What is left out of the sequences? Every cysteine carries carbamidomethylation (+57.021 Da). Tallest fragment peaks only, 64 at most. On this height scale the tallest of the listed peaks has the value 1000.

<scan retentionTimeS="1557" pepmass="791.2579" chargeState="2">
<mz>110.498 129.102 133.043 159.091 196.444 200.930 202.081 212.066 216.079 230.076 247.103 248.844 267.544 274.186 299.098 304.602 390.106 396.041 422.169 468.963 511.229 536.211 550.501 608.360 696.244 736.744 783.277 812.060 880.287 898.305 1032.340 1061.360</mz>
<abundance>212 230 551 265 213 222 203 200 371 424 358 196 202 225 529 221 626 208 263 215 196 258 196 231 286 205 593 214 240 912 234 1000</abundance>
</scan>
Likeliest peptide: DNCMYDSCNCDK, probability 99%
Modifications: only the fixed ones
Formula: C58H88N18O26S4
Error: +0.8 ppm
Share of listed intensity explained: 55%
Bond coverage: 8 of 11
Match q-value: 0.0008
From protein: VWFD domain-containing protein (A0A671UB16)
Residues: 537-548
Taxon: Sparus aurata
Stretches of unproven order: D1-N2, C10-K12
Interpreted peaks: y1-H2O (129.102) | immonium C(cam) (133.043) | a2 (202.081) | b2-H2O (212.066) | b2 (230.076) | b3 (390.106) | y3 (422.169) | y4 (536.211) | y5 (696.244) | y6 (783.277) | y7-H2O (880.287) | y7 (898.305) | y8 (1061.360)

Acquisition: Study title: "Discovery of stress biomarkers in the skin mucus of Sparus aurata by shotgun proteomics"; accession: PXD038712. Sample from Sparus aurata. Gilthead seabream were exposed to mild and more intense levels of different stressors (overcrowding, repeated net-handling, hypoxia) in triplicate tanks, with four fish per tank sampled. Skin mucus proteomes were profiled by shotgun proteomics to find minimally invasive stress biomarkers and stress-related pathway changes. Sample details: material: skin mucus; treatment: hypoxia. The proteins were cleaved with trypsin. Instrument | Q Exactive.